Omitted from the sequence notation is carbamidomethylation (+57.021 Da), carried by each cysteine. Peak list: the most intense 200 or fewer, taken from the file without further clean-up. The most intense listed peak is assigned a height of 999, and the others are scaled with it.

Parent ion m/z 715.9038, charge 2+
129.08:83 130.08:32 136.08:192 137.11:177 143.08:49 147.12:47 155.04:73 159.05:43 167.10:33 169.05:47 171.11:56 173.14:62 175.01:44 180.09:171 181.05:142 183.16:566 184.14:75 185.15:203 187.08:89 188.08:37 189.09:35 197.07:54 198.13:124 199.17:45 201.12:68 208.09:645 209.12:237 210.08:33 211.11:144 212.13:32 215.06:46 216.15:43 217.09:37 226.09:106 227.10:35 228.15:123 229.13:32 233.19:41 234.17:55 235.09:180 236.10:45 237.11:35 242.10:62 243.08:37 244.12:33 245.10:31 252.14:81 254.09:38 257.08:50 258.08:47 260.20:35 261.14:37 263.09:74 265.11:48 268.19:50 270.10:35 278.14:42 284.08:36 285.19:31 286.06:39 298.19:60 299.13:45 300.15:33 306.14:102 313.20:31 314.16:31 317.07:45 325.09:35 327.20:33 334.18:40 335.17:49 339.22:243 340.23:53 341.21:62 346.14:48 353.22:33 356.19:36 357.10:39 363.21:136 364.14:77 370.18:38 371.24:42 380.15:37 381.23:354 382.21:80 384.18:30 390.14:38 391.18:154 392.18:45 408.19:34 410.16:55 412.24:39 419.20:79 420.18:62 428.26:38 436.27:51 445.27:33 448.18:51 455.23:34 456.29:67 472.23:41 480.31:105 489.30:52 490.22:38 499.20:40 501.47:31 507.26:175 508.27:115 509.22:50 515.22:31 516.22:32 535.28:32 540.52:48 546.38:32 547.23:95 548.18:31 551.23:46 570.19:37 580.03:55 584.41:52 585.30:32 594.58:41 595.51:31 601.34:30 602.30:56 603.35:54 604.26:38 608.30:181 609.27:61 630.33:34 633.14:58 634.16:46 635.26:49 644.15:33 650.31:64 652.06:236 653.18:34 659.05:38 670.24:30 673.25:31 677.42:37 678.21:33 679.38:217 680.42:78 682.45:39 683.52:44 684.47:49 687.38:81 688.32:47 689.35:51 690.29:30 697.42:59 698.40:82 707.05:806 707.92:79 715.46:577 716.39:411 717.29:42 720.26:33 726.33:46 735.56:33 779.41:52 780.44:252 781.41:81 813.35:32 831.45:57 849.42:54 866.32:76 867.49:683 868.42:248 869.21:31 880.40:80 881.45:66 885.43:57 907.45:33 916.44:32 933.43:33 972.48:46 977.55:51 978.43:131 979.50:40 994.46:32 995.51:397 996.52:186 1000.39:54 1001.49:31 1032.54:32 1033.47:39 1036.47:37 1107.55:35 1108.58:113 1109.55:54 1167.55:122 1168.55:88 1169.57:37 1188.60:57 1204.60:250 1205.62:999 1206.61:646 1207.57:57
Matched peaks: 1205.62 y(12), 707.05 p-H2O(2+), 867.49 y(9), 1206.61 y(12) M+1, 208.09 b(2)-H2O, 995.51 y(10), 381.23 y(3), 780.44 y(8), 868.42 y(9) M+1, 652.06 y(13)(2+), 679.38 y(7), 185.15 y(1), 996.52 y(10) M+1, 608.30 y(6), 391.18 y(8)(2+), 363.21 y(3)-H2O, 198.13 a(2), 1108.58 y(11), 226.09 b(2), 480.31 y(4), 306.14 b(3)-NH3, 547.23 b(5)-NH3, 781.41 y(8) M+1, 880.40 b(9), 382.21 y(3) M+1, 419.20 b(4)-NH3, 680.42 y(7) M+1, 609.27 y(6) M+1, 1109.55 y(11) M+1, 849.42 y(9)-H2O, 977.55 y(10)-H2O, 436.27 b(4), 551.23 y(5), 1033.47 b(11)-NH3, 284.08 y(2), 933.43 b(10)-H2O, 1032.54 b(11)-H2O, 548.18 b(5)-NH3 M+1
First choice: QPPIQSTAGAVPVR[Label:13C(6)15N(4)] (confidence 0.99)
Mods: a heavy SILAC label on R14
Error: +1.0 ppm
Bonds covered: 13 of 13
From protein: Microfibrillar-associated protein 1 (MFAP1, P55081)
Species: Homo sapiens
Neutral mass: 1429.793 Da

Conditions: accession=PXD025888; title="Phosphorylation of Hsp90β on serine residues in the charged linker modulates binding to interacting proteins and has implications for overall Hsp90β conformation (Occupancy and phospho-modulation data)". Species of origin: Homo sapiens. MS instrument: Orbitrap Fusion. Fragment masses are of low resolution, good to about 0.5 m/z.